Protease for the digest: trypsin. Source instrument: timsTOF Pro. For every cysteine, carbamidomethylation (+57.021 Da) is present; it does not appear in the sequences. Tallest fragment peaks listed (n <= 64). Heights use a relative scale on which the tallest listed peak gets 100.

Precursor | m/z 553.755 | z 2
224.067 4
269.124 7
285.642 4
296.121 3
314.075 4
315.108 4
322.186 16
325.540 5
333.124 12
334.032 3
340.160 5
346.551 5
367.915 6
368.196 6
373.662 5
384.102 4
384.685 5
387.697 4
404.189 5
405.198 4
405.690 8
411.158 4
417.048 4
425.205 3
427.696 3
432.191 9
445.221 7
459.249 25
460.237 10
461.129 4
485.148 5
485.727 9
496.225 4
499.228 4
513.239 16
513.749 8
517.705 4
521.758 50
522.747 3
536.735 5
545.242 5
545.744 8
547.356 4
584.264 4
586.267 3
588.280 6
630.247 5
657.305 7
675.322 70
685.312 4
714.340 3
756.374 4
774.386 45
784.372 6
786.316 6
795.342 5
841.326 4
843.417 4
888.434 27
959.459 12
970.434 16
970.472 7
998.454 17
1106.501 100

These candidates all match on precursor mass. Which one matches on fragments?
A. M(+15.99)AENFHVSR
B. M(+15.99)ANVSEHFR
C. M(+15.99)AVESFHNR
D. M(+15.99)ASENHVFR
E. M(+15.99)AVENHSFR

M(+15.99)ANVSEHFR (B). A count of matched b and y ions gives 2 for A, 10 for B, 2 for C, 3 for D and 3 for E.

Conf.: almost certain, 99%
Fragment annotation:
| m/z | ion |
|---|---|
| 269.124 | b3-CH4SO |
| 285.642 | y4-H2O^2 |
| 315.108 | b3-H2O |
| 322.186 | y2 |
| 333.124 | b3 |
| 387.697 | y6^2 |
| 432.191 | b4 |
| 459.249 | y3 |
| 521.758 | parent-CH4SO^2 |
| 545.242 | parent-NH3^2 |
| 584.264 | b6-CH4SO |
| 588.280 | y4 |
| 630.247 | b6-H2O |
| 657.305 | y5-H2O |
| 675.322 | y5 |
| 756.374 | y6-H2O |
| 774.386 | y6 |
| 888.434 | y7 |
| 959.459 | y8 |
| 1106.501 | parent |